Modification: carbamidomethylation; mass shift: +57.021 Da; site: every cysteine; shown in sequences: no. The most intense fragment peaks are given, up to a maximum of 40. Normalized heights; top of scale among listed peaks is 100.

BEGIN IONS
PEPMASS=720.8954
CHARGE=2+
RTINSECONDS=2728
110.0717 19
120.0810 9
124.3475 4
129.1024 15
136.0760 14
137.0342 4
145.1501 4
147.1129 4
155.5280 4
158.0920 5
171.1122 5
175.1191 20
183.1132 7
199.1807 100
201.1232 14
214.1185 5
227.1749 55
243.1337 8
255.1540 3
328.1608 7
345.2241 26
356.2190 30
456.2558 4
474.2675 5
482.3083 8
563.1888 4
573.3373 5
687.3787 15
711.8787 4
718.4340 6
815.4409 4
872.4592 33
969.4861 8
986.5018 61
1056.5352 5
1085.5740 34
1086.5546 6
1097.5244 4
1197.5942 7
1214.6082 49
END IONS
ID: LIEVNGQNVEGLR
Chance of being right: 99%
Molecular formula: C61H105N19O21
Calculated monoisotopic mass: 1439.7732 Da
Matched intensity: 77%
Bond coverage: 10 of 12
Taxon: Homo sapiens
Measured neutral mass: 1439.776 Da
Ions assigned: a2 at 199.18; y9 at 986.50; b2 at 227.17; y11 at 1214.61; y10 at 1085.57; y8 at 872.46; b3 at 356.22; y3 at 345.22; y1 at 175.12; y6 at 687.38; internal-IE at 243.13; y9-NH3 at 969.49; y11-NH3 at 1197.59; y4 at 474.27; y5 at 573.34; internal-GL at 171.11; y1-NH3 at 158.09; internal-VN at 214.12; y4-H2O at 456.26; y7 at 815.44

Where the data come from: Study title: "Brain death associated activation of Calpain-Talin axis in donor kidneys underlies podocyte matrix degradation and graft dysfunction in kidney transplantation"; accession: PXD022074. Biological source: Homo sapiens. Recorded for this sample: run type: fraction series; material: kidney cortex biopsy, pooled; fraction: gel slice 17. Proteins were cut into peptides with trypsin. Instrument | Q Exactive HF.